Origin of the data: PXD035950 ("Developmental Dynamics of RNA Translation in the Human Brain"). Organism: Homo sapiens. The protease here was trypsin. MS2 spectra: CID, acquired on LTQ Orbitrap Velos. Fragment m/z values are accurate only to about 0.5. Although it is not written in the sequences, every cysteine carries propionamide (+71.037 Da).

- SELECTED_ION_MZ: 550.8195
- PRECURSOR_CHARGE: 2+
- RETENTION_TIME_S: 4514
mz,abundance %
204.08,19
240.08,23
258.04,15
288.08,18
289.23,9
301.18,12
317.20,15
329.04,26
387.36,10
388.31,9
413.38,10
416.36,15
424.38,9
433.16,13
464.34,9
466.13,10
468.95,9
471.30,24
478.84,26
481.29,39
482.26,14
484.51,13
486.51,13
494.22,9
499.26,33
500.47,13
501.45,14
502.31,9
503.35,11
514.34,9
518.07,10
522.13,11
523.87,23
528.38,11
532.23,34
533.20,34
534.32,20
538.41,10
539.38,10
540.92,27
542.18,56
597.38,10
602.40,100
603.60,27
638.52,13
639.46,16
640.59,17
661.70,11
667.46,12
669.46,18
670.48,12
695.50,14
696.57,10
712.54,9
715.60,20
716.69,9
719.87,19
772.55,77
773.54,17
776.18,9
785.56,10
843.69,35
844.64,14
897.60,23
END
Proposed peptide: GSLAGIGEVLGK, confident
Formula: C48H85N13O16 | Precursor mass error: +0.7 ppm | Intensity explained: 47% | Bonds covered: 7 of 11 | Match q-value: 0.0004 | Precursor neutral mass: 1099.624 Da | Peptide ends: one end was not made by the enzyme
Fragment annotation: 204.08 y2, 240.08 b3-H2O, 258.04 b3, 301.18 a4, 317.20 y3, 416.36 y4, 481.29 b6-H2O, 482.26 b6-H2O iso1, 499.26 b6, 528.38 y5-NH3 or a7, 538.41 b7-H2O, 542.18 precursor-H2O++, 602.40 y6, 667.46 b8-H2O, 715.60 y7, 716.69 y7 iso1, 772.55 y8, 773.54 y8 iso1, 843.69 y9, 844.64 y9 iso1, 897.60 b10